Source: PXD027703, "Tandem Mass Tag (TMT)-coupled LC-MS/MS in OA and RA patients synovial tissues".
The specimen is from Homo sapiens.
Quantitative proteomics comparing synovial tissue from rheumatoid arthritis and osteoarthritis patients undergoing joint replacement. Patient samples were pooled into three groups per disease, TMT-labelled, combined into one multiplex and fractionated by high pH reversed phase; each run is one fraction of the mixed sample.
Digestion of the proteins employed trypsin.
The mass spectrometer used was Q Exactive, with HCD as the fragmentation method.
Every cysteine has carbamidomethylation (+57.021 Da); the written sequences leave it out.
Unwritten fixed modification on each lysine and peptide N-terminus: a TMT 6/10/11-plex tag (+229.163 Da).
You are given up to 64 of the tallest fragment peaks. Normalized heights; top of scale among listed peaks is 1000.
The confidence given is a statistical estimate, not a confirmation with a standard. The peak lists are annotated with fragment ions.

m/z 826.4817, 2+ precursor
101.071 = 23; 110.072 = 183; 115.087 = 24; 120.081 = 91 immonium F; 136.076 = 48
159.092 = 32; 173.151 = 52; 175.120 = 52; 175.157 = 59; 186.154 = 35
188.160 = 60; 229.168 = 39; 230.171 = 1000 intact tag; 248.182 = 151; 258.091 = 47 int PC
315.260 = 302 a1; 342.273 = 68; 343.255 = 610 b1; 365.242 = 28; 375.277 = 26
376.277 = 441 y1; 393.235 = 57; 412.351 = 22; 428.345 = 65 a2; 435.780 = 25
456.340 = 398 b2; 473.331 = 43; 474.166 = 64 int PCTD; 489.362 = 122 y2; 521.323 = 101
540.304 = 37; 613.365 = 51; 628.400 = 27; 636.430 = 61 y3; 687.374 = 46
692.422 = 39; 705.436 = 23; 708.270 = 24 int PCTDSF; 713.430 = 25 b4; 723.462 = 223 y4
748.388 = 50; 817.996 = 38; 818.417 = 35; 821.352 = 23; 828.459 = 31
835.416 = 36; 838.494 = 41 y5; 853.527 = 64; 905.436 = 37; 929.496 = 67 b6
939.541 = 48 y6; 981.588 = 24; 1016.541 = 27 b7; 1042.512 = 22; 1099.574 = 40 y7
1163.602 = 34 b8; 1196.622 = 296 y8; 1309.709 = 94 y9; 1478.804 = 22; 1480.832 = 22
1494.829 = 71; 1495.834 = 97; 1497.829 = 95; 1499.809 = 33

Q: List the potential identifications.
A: ILPCTDSFIK
Confidence: 99%

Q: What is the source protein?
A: Stomatin (STOM, P27105), residues 84 to 93.

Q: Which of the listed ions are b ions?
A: b1, b2, b4, b6, b7 and b8.

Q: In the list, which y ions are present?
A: y1, y2, y3, y4, y5, y6, y7, y8 and y9.